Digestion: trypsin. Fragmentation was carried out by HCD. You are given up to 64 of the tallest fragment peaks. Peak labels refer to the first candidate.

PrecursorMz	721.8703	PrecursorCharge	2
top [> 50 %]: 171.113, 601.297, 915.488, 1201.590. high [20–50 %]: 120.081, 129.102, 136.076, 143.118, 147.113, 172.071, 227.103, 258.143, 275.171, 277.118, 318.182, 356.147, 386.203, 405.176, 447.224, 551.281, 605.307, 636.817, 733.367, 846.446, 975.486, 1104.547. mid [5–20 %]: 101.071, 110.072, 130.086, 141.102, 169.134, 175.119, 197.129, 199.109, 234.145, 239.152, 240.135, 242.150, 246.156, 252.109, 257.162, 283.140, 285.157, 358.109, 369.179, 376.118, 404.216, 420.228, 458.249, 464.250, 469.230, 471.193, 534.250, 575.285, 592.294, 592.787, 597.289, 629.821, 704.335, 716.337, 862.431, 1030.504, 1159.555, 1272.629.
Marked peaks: 147.113: y1 +K | 420.228: y3 +C[Carbamidomethyl]L | 605.307: y5 +GQ | 733.367: y6 +Q | 846.446: y7 +L | 975.486: y8 +E | 1104.547: y9 +E | 1201.590: y10 +P | 601.297: y10^2 | 1272.629: y11 +A | 636.817: y11^2 | 171.113: b2 +VA | 242.150: b3 +A | 597.289: b6 +PEE | 129.102: y1-H2O | 130.086: y1-NH3 | 716.337: y6-NH3 | 592.294: y10-H2O^2 | 592.787: y10-NH3^2 | 143.118: a2 | 240.135: internal AAP | 356.147: internal PEE | 369.179: internal AAPE | 469.230: internal PEEL | 101.071: Q immonium
Shortlist:
* VAAPEELQGQC[Carbamidomethyl]LK (99%)
Theoretical neutral mass: 1441.7235 Da
Precursor error: +1.8 ppm
Share of listed intensity explained: 47%
Backbone bonds with an ion: 9 of 12
Observed mass: 1441.726 Da
Residues whose order the peaks leave open: V1-A2, G9-Q10, C11-L12